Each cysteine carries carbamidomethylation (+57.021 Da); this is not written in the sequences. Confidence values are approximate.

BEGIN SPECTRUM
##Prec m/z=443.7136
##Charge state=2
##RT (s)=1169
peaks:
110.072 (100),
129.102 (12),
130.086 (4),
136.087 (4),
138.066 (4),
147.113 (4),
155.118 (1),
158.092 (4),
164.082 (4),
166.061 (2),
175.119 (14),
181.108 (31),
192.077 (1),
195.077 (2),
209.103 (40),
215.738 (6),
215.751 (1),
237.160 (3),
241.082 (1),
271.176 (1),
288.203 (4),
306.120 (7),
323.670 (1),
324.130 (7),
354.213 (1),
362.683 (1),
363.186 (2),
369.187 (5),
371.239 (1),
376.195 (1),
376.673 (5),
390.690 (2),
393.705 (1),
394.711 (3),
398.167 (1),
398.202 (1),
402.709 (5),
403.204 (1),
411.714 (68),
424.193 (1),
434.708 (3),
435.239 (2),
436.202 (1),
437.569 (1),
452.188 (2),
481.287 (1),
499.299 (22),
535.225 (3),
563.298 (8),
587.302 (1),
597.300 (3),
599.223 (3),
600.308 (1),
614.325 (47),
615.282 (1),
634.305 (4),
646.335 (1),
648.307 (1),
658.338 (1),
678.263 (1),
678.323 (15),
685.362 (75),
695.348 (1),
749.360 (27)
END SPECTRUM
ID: HADQM(ox)IR, 0.50; alternatively HADQM(ox)LR, 0.50
Peaks accounted for, assuming the first:
imm H 110.072
y1-17 158.092
y1 175.119
a2 181.108
b2 209.103
y2-17 271.176
y2 288.203
b3-18 306.120
b3 324.130
y3-64 371.239
prec-64^2 411.714
a4 424.193
prec-18^2 434.708
y3 435.239
b4 452.188
y4-64 499.299
b5-64 535.225
y4 563.298
b5 599.223
y5-64 614.325
b6-64 648.307
y5 678.323
y6-64 685.362
y6 749.360

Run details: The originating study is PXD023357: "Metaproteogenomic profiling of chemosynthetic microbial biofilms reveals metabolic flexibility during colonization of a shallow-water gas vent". Conditions of this sample: organism: microbial mat metagenome (Epsilon- and Gammaproteobacteria); material: filamentous microbial biofilm; setting: shallow-water marine gas vent, about 3 m depth; extract: total protein, Laemmli buffer and urea, in-gel trypsin digest; method: label-free nanoLC-MS/MS, C18, Q Exactive HF, data-dependent acquisition. The protein sample was treated with trypsin for digestion.